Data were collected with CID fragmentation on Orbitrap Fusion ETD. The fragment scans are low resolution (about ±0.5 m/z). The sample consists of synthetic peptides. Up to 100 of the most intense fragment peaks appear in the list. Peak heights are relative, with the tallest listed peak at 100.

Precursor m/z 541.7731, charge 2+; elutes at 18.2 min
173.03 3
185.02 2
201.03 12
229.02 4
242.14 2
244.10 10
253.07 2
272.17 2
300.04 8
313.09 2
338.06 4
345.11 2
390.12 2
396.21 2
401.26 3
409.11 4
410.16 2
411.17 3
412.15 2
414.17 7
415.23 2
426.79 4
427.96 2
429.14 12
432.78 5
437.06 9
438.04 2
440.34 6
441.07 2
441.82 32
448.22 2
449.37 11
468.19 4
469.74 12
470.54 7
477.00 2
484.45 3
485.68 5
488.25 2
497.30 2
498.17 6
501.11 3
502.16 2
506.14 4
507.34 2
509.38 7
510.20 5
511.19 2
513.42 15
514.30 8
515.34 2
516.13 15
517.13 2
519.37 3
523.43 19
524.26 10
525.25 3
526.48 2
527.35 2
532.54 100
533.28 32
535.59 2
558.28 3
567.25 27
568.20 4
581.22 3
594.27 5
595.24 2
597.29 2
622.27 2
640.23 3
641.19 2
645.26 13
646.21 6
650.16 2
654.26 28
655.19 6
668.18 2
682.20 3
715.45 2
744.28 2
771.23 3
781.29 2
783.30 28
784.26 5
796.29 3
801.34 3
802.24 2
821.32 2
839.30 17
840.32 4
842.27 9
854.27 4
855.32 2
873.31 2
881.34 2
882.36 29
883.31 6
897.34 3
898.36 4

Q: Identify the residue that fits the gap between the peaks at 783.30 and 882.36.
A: The step is 99.06; valine (V) has residue mass 99.07 and matches it.

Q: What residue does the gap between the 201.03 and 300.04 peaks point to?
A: The residue mass of valine (V) is 99.07, which matches the gap of 99.01.

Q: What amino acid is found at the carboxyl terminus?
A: Lysine, K.

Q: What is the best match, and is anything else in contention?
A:
1. AEVESPPEPK: 99%

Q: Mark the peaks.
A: 173.03 [a2+] | 201.03 [b2+] | 244.10 [y2+] | 272.17 [a3+] | 300.04 [b3+] | 411.17 [b4-H2O+] | 429.14 [b4+] | 441.82 [y8++] | 498.17 [b5-H2O+] | 516.13 [b5+] | 517.13 [b5+ 13C] | 532.54 [precursor-H2O++] | 567.25 [y5+] | 568.20 [y5+ 13C] | 654.26 [y6+] | 655.19 [y6+ 13C] | 783.30 [y7+] | 784.26 [y7+ 13C] | 821.32 [b8-H2O+] | 839.30 [b8+] | 840.32 [b8+ 13C] | 882.36 [y8+] | 883.31 [y8+ 13C]

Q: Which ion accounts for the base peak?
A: The peak at m/z 532.54 is assigned to precursor-H2O++, which represents the whole peptide after loss of water.